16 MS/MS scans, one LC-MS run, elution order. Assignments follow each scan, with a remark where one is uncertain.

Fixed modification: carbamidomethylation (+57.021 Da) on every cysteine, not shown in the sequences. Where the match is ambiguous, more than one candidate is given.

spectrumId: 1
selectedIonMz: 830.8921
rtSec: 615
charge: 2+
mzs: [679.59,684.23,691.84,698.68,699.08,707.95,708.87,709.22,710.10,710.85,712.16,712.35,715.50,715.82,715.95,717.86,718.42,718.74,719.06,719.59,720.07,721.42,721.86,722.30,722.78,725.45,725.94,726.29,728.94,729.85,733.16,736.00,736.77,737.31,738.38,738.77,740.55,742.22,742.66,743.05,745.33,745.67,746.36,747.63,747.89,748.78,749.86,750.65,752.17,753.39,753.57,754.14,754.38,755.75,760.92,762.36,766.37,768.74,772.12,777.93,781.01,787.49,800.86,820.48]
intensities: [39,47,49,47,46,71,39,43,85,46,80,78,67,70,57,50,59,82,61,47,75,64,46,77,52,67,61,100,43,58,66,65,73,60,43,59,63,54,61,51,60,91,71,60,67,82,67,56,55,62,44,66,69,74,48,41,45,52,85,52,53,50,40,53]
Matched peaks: -
Likeliest peptide: unidentified
Neutral mass: 1659.770 Da

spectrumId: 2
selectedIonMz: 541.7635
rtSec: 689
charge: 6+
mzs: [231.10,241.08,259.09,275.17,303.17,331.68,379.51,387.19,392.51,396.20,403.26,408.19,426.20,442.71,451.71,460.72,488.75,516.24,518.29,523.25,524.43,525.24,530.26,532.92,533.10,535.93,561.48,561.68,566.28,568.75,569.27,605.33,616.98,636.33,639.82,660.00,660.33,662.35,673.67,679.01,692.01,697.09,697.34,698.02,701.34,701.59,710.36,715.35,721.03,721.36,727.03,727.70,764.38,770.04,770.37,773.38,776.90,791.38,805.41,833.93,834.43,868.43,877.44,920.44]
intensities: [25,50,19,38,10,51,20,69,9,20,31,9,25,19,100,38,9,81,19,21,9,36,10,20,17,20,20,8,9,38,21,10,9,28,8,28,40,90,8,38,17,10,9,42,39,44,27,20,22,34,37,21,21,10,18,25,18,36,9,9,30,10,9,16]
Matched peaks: -
Likeliest peptide: unidentified
Neutral mass: 3244.537 Da

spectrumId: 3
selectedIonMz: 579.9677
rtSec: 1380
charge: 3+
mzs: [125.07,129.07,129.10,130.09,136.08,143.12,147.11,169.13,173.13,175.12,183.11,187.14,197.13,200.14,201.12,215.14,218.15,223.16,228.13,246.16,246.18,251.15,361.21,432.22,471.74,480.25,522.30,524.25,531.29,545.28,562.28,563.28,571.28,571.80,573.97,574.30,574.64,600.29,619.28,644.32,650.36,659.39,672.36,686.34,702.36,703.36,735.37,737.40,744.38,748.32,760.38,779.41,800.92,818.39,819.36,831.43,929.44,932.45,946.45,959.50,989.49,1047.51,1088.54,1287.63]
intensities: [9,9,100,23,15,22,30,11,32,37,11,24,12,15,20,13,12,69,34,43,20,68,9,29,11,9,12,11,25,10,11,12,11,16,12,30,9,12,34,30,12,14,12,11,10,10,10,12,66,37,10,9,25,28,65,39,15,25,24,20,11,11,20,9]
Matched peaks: 173.13 -> internal LS-CO, 175.12 -> y1, 183.11 -> internal LS-H2O, 201.12 -> internal LS, 223.16 -> a2, 246.16 -> y2, 251.15 -> b2, 432.22 -> y4, 471.74 -> y9-NH3^2, 480.25 -> y9^2, 522.30 -> b5, 531.29 -> y5, 573.97 -> prec-H2O^3, 574.30 -> prec-NH3^3, 600.29 -> y11-NH3^2, 644.32 -> y12^2, 650.36 -> b6, 659.39 -> y6, 735.37 -> y14-H2O^2, 744.38 -> y14^2, 779.41 -> b7, 800.92 -> y15^2, 831.43 -> y8, 959.50 -> y9, 1088.54 -> y10, 1287.63 -> y12
Likeliest peptide: HLSIAQEQGDKVGEAR
Confidence: 0.99
Bonds covered: 12 of 15 | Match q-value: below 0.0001 | Neutral mass: 1736.881 Da

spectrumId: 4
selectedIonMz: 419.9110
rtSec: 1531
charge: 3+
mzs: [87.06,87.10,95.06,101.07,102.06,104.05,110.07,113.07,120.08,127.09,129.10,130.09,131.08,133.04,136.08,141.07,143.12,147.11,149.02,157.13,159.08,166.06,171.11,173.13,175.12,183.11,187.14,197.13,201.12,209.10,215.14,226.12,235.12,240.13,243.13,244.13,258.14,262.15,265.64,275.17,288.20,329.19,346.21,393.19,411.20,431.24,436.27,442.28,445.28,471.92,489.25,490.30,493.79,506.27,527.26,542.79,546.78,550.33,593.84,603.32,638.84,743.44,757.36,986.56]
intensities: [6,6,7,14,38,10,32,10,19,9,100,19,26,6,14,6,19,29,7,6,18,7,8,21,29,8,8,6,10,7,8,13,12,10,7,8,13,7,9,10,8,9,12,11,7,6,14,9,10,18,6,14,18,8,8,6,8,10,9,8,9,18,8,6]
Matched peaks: 101.07 -> imm(Q), 129.10 -> y1-H2O, 130.09 -> y1-NH3, 131.08 -> a2, 141.07 -> b2-H2O, 147.11 -> y1, 159.08 -> b2, 258.14 -> b5^2, 275.17 -> y2, 346.21 -> y3, 436.27 -> y8^2, 445.28 -> y4, 493.79 -> y9^2, 550.33 -> y10^2, 593.84 -> y11^2, 743.44 -> y7, 986.56 -> y9
Likeliest peptide: ASIDKGLQVAQK
Confidence: 0.99
Bonds covered: 9 of 11 | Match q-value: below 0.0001 | Neutral mass: 1256.711 Da

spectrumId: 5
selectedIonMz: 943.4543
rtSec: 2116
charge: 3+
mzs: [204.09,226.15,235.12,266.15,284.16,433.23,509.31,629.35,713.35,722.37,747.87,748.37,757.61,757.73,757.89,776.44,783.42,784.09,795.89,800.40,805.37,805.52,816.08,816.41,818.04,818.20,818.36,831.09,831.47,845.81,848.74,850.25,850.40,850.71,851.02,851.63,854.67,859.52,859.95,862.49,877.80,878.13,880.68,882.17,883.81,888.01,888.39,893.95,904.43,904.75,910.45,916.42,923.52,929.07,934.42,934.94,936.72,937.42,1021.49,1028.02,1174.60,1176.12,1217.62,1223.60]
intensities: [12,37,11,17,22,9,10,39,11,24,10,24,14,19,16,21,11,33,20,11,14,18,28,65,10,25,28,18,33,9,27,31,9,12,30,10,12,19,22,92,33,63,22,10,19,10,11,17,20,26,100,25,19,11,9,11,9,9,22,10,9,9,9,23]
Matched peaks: -
Likeliest peptide: none found
Neutral mass: 2827.341 Da

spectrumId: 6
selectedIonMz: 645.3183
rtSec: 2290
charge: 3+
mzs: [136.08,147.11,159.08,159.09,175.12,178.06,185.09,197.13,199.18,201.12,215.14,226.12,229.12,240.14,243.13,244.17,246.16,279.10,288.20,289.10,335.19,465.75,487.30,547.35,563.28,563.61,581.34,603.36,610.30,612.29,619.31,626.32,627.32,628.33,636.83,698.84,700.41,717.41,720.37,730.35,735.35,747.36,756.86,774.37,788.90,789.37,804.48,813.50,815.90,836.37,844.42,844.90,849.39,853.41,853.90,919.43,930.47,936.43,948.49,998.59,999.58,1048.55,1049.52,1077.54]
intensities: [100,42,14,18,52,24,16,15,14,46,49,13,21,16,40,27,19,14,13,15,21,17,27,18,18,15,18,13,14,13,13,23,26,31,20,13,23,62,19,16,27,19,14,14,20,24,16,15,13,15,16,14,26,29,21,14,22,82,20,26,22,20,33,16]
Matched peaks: 147.11 -> y1, 159.09 -> y3-H2O^2, 201.12 -> a2, 229.12 -> b2, 335.19 -> y3, 547.35 -> y5, 612.29 -> y15^3, 720.37 -> y12^2, 788.90 -> y13^2, 804.48 -> y7, 844.42 -> y14-H2O^2, 844.90 -> y14-NH3^2, 853.41 -> y14^2
Likeliest peptide: VEEHEETFEEKLVSTK
Confidence: 0.90
Bonds covered: 8 of 15 | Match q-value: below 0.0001 | Neutral mass: 1932.933 Da

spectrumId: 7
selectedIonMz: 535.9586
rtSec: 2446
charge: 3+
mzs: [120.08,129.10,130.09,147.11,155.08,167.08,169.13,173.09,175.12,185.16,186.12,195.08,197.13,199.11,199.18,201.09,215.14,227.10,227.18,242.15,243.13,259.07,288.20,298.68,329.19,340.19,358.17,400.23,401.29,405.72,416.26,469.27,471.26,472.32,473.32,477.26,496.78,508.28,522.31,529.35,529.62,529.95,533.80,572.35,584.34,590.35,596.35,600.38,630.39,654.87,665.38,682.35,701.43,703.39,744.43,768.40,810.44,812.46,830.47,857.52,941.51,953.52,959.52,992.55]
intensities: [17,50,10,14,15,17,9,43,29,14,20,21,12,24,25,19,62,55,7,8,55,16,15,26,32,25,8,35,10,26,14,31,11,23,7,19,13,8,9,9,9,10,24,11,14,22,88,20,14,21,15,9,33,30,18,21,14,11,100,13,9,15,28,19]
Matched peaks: 173.09 -> a2, 175.12 -> y1, 201.09 -> b2, 298.68 -> y6^2, 329.19 -> y3, 340.19 -> internal PEI, 358.17 -> internal GKGD, 400.23 -> y4, 469.27 -> y14^3, 477.26 -> y10^2, 533.80 -> y11^2, 590.35 -> y12^2, 596.35 -> y6, 654.87 -> y13^2, 703.39 -> y14^2, 768.40 -> y8, 953.52 -> y10
Likeliest peptide: AEPEILGKGDPVAPGR
Confidence: 0.99
Bonds covered: 10 of 15 | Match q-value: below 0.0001 | Neutral mass: 1604.854 Da

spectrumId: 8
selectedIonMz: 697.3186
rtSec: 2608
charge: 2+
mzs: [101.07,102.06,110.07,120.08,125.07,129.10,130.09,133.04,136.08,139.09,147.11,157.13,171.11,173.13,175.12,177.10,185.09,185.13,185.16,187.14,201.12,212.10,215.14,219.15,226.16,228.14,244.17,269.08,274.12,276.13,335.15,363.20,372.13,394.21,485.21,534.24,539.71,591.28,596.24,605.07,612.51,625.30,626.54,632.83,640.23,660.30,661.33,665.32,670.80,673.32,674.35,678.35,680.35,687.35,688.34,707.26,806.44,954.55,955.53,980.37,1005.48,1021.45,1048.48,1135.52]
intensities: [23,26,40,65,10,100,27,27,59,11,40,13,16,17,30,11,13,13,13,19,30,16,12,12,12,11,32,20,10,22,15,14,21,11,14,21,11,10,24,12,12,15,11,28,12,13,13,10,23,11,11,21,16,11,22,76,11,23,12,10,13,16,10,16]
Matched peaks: -
Likeliest peptide: unidentified
Neutral mass: 1392.623 Da

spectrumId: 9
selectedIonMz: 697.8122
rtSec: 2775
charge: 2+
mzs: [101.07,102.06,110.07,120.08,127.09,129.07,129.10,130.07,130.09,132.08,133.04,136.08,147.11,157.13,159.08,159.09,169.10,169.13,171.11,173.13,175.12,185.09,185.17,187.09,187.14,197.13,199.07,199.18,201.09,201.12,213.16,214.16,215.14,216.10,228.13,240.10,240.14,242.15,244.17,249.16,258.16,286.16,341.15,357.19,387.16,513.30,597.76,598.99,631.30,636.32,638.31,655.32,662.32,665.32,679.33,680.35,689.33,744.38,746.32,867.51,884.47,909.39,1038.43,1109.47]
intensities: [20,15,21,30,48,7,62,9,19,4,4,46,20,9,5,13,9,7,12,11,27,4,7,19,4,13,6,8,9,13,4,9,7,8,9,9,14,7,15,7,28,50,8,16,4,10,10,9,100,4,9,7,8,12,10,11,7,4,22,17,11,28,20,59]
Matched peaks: 102.06 -> imm(E), 133.04 -> imm(C(cam)), 136.08 -> imm(Y), 159.09 -> imm(W), 175.12 -> y1, 240.14 -> internal PAA, 258.16 -> a2, 286.16 -> b2, 357.19 -> b3, 387.16 -> internal WAE, 631.30 -> y6, 746.32 -> y7, 909.39 -> y8, 1038.43 -> y9, 1109.47 -> y10
Likeliest peptide: VWAEYDPAACGR
Confidence: 0.99
Bonds covered: 6 of 11 | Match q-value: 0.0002 | Neutral mass: 1393.610 Da

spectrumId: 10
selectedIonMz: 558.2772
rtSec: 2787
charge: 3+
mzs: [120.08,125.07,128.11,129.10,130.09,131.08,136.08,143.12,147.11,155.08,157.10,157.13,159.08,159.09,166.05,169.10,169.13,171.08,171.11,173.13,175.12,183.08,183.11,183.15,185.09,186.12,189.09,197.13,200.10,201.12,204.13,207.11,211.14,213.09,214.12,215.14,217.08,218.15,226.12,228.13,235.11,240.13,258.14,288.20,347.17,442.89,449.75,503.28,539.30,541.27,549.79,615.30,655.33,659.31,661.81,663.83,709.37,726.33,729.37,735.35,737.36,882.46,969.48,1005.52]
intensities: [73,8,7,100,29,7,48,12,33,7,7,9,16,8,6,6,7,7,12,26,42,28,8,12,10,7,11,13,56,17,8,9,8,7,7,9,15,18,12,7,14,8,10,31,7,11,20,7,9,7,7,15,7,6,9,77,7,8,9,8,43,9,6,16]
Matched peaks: 120.08 -> imm(F), 175.12 -> y1, 183.08 -> b2-NH3, 200.10 -> b2, 288.20 -> y2, 347.17 -> b3, 442.89 -> y11^3, 449.75 -> y7^2, 615.30 -> y10^2, 663.83 -> y11^2, 737.36 -> y12^2
Likeliest peptide: AQFPDSEPPRMELR
Confidence: 0.90
Bonds covered: 6 of 13 | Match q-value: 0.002 | Neutral mass: 1671.810 Da

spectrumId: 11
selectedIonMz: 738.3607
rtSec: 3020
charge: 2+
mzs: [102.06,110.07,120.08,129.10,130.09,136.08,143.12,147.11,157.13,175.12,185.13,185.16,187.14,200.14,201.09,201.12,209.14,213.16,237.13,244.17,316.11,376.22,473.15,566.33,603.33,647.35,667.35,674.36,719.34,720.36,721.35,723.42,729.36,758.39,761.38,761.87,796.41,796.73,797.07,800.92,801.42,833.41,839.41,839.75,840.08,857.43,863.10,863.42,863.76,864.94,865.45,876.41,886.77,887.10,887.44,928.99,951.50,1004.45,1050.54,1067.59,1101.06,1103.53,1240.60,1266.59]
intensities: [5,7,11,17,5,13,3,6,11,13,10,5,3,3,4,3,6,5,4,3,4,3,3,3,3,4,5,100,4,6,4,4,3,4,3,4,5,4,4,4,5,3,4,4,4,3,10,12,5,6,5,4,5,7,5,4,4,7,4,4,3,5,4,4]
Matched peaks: -
Likeliest peptide: no confident match
Neutral mass: 1474.707 Da

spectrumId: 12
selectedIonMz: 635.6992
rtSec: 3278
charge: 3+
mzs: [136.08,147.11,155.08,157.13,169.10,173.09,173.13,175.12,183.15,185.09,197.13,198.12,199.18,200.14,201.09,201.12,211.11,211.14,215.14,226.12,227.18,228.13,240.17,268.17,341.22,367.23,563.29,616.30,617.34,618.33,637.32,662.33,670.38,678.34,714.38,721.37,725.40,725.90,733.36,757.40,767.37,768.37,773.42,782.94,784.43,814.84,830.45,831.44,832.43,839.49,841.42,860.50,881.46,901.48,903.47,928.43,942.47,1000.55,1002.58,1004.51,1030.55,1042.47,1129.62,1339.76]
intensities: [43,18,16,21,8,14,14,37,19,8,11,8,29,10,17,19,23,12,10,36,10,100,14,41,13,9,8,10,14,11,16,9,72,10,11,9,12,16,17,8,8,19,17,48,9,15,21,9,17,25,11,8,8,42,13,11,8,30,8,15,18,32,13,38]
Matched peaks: 175.12 -> y1, 200.14 -> a2, 211.11 -> b2-NH3, 228.13 -> b2, 341.22 -> b3, 670.38 -> y12^2, 725.40 -> y13-H2O^2, 725.90 -> y13-NH3^2, 773.42 -> y7, 782.94 -> y14^2, 839.49 -> y15^2, 1030.55 -> y9, 1129.62 -> y10, 1339.76 -> y12
Likeliest peptide: VQLPQPLVEKSELAPTR
Confidence: 0.90
Bonds covered: 7 of 16 | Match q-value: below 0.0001 | Neutral mass: 1904.076 Da

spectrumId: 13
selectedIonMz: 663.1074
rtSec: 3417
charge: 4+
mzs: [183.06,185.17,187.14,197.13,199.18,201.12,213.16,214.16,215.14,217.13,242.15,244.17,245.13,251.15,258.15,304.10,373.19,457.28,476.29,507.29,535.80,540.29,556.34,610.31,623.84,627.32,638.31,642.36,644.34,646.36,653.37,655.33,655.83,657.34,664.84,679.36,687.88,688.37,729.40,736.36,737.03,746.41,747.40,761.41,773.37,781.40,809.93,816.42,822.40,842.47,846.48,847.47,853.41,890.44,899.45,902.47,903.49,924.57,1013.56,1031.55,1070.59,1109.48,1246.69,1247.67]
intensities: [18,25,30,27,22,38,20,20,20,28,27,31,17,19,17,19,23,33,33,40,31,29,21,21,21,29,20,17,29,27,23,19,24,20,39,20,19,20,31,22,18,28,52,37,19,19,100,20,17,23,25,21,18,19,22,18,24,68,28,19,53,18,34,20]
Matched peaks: 244.17 -> y2, 373.19 -> internal QPF, 476.29 -> b4, 540.29 -> y14^3, 623.84 -> y11^2, 642.36 -> b6-H2O, 679.36 -> y12-NH3^2, 687.88 -> y12^2, 729.40 -> b7-H2O, 747.40 -> b7, 761.41 -> y13^2, 809.93 -> y14^2, 842.47 -> y7, 846.48 -> b8, 902.47 -> y16^2, 903.49 -> b9, 1013.56 -> b10-H2O, 1031.55 -> b10, 1246.69 -> y11
Likeliest peptide: KALYPSSVGQPFQGAYLEINKNPK
Confidence: 0.90
Bonds covered: 10 of 23 | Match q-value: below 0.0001 | Neutral mass: 2648.400 Da

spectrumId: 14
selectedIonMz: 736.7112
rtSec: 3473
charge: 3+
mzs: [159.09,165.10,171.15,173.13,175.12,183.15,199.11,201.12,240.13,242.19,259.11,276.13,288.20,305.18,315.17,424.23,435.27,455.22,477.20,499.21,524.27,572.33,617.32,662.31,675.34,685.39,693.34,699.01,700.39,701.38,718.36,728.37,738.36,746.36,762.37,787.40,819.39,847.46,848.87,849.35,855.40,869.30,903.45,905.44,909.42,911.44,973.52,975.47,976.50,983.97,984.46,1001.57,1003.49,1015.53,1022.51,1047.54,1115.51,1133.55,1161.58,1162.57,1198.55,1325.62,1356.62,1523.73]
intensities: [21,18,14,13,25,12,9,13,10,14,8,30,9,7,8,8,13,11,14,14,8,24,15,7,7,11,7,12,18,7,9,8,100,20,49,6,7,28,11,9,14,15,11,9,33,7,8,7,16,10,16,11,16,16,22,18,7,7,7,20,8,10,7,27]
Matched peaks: 175.12 -> y1, 242.19 -> b2, 288.20 -> y2, 315.17 -> internal GTVG, 424.23 -> y6^2, 435.27 -> y3, 477.20 -> internal PTYD, 524.27 -> y8^2, 572.33 -> y4, 685.39 -> b7, 699.01 -> y18^3, 700.39 -> y5, 762.37 -> y12^2, 847.46 -> y6, 855.40 -> y14^2, 976.50 -> y7, 983.97 -> y17^2, 1047.54 -> y8, 1161.58 -> b11, 1162.57 -> y9, 1325.62 -> y10, 1523.73 -> y12
Likeliest peptide: LKGTVGEPTYDAEFQHFLR
Confidence: 0.99
Bonds covered: 14 of 18 | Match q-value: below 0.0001 | Neutral mass: 2207.112 Da

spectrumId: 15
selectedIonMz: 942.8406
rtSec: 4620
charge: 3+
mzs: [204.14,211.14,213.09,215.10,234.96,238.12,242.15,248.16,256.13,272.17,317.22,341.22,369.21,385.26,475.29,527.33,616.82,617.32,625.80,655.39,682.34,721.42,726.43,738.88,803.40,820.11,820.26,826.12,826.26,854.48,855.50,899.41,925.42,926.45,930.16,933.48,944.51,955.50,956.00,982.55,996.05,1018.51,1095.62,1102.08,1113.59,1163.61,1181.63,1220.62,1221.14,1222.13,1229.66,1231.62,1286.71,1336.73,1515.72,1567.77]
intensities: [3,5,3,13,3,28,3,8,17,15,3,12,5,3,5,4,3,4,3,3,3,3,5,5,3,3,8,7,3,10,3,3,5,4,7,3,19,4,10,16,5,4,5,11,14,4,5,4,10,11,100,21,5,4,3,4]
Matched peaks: 211.14 -> internal PI, 213.09 -> internal PD, 238.12 -> b3-H2O, 242.15 -> internal QL, 256.13 -> b3, 272.17 -> y2, 341.22 -> a4, 369.21 -> b4, 385.26 -> y3, 527.33 -> y5, 655.39 -> y6, 726.43 -> y7, 854.48 -> y8, 982.55 -> y9, 996.05 -> y17^2, 1095.62 -> y10, 1102.08 -> y19^2, 1221.14 -> y22-NH3^2, 1229.66 -> y22^2
Likeliest peptide: ASPIPGTPDRLPCQQLLQQAQAAIPR
Confidence: 0.90
Bonds covered: 12 of 25 | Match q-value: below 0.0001 | Neutral mass: 2825.500 Da

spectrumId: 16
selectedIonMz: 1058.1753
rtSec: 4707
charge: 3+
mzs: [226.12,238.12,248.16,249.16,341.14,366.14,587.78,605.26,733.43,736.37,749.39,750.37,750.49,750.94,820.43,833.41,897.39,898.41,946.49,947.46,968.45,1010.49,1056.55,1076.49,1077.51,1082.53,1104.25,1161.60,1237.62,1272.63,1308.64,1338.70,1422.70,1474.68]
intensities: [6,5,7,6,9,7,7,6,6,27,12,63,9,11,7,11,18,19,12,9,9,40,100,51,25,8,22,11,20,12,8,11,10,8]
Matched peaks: 248.16 -> y2, 341.14 -> internal PNE, 736.37 -> b7, 750.37 -> y6, 833.41 -> b8, 897.39 -> y7, 946.49 -> y8-CH4SO, 947.46 -> b9, 968.45 -> b18^2, 1010.49 -> y8, 1076.49 -> b10, 1237.62 -> y10, 1272.63 -> b12, 1308.64 -> y11, 1422.70 -> y12, 1474.68 -> b14
Likeliest peptide: VVLHDGDPNEPVSDYINANIIM(+15.99)PEFETK
Confidence: 0.90
Bonds covered: 13 of 27 | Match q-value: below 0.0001 | Neutral mass: 3171.504 Da

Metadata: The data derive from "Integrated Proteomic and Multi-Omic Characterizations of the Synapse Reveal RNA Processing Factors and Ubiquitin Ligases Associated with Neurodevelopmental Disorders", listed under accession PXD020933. The study's record names Homo sapiens and Mus musculus. Recorded for this sample: strain: hiPSC-derived induced neurons; material: induced neurons; time: 3 weeks; extract: postsynaptic density fraction. Protein cleavage by trypsin. Which instrument and fragmentation? Q Exactive and HCD.